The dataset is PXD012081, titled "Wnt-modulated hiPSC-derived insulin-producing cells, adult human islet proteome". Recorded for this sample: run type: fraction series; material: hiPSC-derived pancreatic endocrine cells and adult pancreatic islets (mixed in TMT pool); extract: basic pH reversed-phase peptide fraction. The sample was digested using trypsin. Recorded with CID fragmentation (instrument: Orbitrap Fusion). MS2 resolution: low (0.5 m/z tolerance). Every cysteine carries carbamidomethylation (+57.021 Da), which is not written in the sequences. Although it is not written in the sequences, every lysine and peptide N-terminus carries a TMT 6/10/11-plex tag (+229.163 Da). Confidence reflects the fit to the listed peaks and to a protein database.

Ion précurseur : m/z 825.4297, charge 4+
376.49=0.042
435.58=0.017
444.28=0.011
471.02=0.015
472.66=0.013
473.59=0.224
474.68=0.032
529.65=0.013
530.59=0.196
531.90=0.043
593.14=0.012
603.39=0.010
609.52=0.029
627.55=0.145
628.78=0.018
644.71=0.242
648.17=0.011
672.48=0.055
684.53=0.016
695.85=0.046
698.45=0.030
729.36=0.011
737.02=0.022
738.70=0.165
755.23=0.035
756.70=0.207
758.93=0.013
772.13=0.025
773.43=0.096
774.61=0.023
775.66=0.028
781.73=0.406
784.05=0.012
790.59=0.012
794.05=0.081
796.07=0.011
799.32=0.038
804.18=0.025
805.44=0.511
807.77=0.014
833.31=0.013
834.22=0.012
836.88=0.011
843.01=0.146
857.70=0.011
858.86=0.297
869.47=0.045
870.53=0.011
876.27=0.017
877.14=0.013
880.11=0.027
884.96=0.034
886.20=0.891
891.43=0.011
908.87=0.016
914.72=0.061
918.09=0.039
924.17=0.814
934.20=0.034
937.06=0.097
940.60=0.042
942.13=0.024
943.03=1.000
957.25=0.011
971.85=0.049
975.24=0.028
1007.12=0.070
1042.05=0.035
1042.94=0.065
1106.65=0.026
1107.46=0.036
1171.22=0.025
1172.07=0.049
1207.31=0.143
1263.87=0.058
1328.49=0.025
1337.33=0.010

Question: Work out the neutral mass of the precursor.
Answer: 3297.690 Da, which is the difference m/z − 1.00728 multiplied by 4.

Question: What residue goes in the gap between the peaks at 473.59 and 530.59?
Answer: The separation is 57.00, consistent with glycine (G) at residue mass 57.02.

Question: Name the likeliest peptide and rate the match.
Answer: THTDSSEKELEPEAAEEALENGPK
Posterior probability: 99%
Alternatives: none

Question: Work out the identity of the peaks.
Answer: 376.49 -> y1+ +K | 473.59 -> y2+ +P | 530.59 -> y3+ +G | 644.71 -> y4+ +N | 773.43 -> y5+ +E | 794.05 -> b10++ | 971.85 -> b13++ +EPE | 1042.94 -> b15++ +AA | 1107.46 -> b16++ +E | 738.70 -> b16+++ | 1172.07 -> b17++ +E | 781.73 -> b17+++ | 1207.31 -> b18++ +A | 805.44 -> b18+++ | 1263.87 -> b19++ +L | 843.01 -> b19+++ | 1328.49 -> b20++ +E | 886.20 -> b20+++ | 924.17 -> b21+++ +N | 943.03 -> b22+++ +G | 627.55 -> y4-NH3+ | 756.70 -> y5-NH3+ | 858.86 -> b11++ or b6+ | 474.68 -> y2+ M+1 | 774.61 -> y5+ M+1

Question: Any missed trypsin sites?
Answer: n = 1; after K8.

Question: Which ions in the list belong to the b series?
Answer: b10, b13, b15, b16, b17, b18, b19, b20, b21 and b22.